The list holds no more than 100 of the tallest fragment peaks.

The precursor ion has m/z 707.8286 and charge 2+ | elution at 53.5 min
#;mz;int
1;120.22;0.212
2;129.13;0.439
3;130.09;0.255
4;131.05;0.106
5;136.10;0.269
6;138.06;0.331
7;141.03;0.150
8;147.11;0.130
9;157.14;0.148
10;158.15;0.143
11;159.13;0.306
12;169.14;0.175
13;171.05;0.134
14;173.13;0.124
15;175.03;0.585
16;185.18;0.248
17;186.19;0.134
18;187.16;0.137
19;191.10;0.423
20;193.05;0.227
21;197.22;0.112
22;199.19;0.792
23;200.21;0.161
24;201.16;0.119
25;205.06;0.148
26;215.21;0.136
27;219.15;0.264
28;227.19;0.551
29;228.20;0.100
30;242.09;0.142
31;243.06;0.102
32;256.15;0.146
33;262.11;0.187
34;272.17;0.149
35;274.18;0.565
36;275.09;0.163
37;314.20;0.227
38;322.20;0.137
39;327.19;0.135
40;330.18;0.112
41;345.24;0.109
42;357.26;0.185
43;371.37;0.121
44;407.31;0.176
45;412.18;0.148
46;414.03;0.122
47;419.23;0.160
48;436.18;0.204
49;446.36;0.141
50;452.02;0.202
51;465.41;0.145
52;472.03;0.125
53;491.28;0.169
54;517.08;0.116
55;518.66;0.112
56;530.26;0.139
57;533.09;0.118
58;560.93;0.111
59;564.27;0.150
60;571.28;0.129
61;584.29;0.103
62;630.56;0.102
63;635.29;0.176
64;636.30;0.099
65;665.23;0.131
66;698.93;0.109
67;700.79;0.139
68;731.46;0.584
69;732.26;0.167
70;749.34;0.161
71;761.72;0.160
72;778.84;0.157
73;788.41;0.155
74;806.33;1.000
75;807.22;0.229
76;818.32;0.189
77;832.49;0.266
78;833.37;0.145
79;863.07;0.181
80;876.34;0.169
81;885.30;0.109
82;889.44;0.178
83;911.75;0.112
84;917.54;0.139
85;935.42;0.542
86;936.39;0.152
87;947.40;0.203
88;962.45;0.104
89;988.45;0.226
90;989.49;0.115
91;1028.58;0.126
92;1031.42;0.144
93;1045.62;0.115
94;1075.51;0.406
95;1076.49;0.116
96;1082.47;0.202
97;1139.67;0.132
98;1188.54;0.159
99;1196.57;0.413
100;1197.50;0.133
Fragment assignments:
175.03,y1
322.20,y2
436.18,y3
564.27,y4
635.29,y5
749.34,y6
806.33,y7
935.42,y8
1082.47,y9
1196.57,y11
219.15,b2
419.23,y3-NH3
1075.51,b11-H2O
191.10,a2
698.93,p-H2O++
807.22,y7 isotope
936.39,y8 isotope
1076.49,b11-H2O isotope
1197.50,y11 isotope
Peptide matches:
* AFGGFEGNAQNFR, high
Mods: none
Calculated monoisotopic mass: 1413.6426 Da
Mass error: +0.1 ppm
Share of listed intensity explained: 27%
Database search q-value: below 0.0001
Source protein: Deoxyguanosinetriphosphate triphosphohydrolase-like protein (dgt, O52199)
Protein positions: 125-137
Taxon: Mycolicibacterium smegmatis
Order not fixed by the main ion series: A1-F2

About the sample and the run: The sample derives from Mycolicibacterium smegmatis. Experimental condition: material: whole cells; medium: Middlebrook 7H9; time: mid-exponential phase (OD600 0.8); genotype: nagA deletion mutant. Peptides were generated by digestion with trypsin. Note that the instrument was Orbitrap Fusion. Expect fragment mass errors of up to 0.5 m/z.